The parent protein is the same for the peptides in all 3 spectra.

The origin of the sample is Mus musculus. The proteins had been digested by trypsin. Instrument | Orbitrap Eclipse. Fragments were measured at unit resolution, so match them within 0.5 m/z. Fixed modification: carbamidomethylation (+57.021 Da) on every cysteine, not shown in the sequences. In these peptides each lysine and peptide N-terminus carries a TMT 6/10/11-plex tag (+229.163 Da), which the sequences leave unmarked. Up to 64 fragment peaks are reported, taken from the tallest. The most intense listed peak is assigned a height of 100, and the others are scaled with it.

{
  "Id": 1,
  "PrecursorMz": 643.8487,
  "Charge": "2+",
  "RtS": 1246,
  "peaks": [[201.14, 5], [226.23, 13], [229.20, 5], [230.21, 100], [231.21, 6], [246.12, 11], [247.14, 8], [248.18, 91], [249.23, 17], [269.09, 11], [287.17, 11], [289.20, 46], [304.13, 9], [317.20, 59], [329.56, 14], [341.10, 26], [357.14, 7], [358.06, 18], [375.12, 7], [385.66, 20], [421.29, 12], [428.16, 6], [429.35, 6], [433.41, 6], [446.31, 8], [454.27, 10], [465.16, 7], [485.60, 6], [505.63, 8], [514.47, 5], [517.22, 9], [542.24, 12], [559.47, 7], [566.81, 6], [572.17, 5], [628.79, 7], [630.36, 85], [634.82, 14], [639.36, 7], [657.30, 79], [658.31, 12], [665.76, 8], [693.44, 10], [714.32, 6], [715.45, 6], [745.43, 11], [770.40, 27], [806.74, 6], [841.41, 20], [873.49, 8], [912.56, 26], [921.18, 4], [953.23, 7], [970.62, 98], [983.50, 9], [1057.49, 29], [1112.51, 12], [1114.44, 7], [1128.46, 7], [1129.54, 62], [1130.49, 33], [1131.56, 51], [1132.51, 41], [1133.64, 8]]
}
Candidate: SPQDLAAAER
Assignment confidence: almost certain
What each peak is: y2-NH3 287.17, a1 289.20, y2 304.13, b1 317.20, y3-H2O 357.14, y3-NH3 358.06, y3 375.12, y4 446.31, y5 517.22, b3 542.24, y6 630.36, precursor-H2O²⁺ 634.82, b4-H2O 639.36, b4 657.30, b4 iso1 658.31, y7 745.43, b5 770.40, b6 841.41, y8 873.49, b7 912.56, y9 970.62, b8 983.50, b9 1112.51

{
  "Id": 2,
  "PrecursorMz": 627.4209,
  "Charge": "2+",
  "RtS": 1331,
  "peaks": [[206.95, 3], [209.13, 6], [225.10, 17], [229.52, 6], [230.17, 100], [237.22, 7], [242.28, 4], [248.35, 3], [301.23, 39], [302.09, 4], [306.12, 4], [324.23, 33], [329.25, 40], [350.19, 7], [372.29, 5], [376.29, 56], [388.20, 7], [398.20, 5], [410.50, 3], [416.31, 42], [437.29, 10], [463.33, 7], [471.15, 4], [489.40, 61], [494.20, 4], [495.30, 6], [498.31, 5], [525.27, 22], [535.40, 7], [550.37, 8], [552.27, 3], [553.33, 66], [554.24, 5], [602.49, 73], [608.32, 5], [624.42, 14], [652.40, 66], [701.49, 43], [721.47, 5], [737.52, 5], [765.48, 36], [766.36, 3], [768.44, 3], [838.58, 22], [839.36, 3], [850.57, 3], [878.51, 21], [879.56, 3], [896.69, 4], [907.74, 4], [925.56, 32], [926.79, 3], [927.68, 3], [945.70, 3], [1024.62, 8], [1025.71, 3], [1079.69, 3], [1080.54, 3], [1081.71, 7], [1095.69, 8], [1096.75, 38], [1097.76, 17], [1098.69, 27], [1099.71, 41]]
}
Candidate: VSHVIIK
Assignment confidence: almost certain
What each peak is: a1 301.23, b1 329.25, y1 376.29, a2 388.20, b2-H2O 398.20, b2 416.31, y6²⁺ 463.33, y2 489.40, a3 525.27, b3-H2O 535.40, b3 553.33, b3 iso1 554.24, y3 602.49, a4 624.42, b4 652.40, y4 701.49, a5 737.52, b5 765.48, b5 iso1 766.36, y5 838.58, a6 850.57, b6 878.51, b6 iso1 879.56, y6 925.56

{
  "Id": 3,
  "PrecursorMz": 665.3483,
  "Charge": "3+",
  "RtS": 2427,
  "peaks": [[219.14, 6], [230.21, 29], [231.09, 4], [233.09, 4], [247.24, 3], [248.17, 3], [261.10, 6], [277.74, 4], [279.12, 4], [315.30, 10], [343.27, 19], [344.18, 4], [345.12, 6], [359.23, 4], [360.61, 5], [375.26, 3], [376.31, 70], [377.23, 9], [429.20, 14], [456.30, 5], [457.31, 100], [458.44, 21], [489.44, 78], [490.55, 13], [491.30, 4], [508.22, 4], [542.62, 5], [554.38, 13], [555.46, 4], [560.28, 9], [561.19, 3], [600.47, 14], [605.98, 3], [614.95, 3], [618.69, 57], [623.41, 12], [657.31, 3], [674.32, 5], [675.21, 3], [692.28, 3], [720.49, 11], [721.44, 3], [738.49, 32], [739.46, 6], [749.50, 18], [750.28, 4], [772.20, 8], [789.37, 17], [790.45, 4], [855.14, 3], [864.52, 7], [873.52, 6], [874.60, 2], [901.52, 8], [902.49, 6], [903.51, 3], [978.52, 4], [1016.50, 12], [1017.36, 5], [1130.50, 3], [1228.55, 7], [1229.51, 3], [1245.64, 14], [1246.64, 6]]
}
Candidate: LNPPSYDNDMELK
Assignment confidence: almost certain
What each peak is: a1 315.30, b1 343.27, y4²⁺ 375.26, y1 376.31, y1 iso1 377.23, a2 429.20, b2 457.31, b2 iso1 458.44, y2 489.44, y2 iso1 490.55, b3 554.38, b3 iso1 555.46, y3-H2O 600.47, b9²⁺ or a4 623.41, b5-H2O 720.49, b5 738.49, b5 iso1 739.46, y4 749.50, y5 864.52, b6 901.52, y6 978.52, b7 1016.50, b7 iso1 1017.36, b8 1130.50, b9-NH3 1228.55, b9-NH3 iso1 1229.51, b9 1245.64, b9 iso1 1246.64

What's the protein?
Lactase/phlorizin hydrolase (Lct, F8VPT3).